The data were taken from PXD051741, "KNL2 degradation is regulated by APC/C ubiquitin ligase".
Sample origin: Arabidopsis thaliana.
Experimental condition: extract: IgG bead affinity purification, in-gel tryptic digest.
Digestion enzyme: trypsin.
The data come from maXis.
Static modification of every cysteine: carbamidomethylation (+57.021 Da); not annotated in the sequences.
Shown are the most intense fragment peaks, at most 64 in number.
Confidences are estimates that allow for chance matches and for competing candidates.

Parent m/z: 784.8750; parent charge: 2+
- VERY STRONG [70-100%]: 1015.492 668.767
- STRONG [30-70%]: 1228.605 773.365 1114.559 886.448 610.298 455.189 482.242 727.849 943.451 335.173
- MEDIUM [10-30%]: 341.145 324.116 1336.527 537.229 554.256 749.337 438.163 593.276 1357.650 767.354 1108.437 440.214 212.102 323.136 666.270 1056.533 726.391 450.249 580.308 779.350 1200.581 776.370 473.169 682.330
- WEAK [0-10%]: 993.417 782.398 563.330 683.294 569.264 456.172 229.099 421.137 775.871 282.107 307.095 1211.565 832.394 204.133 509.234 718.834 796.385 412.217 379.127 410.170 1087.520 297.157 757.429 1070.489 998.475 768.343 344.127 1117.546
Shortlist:
* NPENVELYQFMGK, very high
PTMs: none; Formula: C70H105N17O22S; Precursor mass error: +0.9 ppm; Matched intensity: 65%; Bond coverage: 11 of 12; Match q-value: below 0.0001; Stretches of unproven order: G12-K13
Peak assignments: 204.133 [y2]; 212.102 [b2]; 323.136 [b3-H2O]; 324.116 [b3-NH3]; 335.173 [y3]; 341.145 [b3]; 438.163 [b4-NH3]; 440.214 [int. PENV]; 455.189 [b4]; 482.242 [y4]; 537.229 [b5-NH3]; 554.256 [b5]; 593.276 [y5-NH3]; 610.298 [y5]; 666.270 [b6-NH3]; 683.294 [b6]; 718.834 [y12-H2O(2+)]; 727.849 [y12(2+)]; 773.365 [y6]; 775.871 [p-H2O(2+)]; 776.370 [p-NH3(2+)]; 779.350 [b7-NH3]; 796.385 [b7]; 886.448 [y7]; 998.475 [y8-NH3]; 1015.492 [y8]; 1070.489 [b9-NH3]; 1087.520 [b9]; 1114.559 [y9]; 1211.565 [y10-NH3]; 1228.605 [y10]; 1357.650 [y11]
Likely also present: AIHQIYNQDASGLSFEELYR (3+, m/z 785.38): 450.249 [b4]; 563.330 [b5]; 580.308 [y4]; 726.391 [b6]; 943.451 [y7]; 1056.533 [y8]; 1200.581 [y10]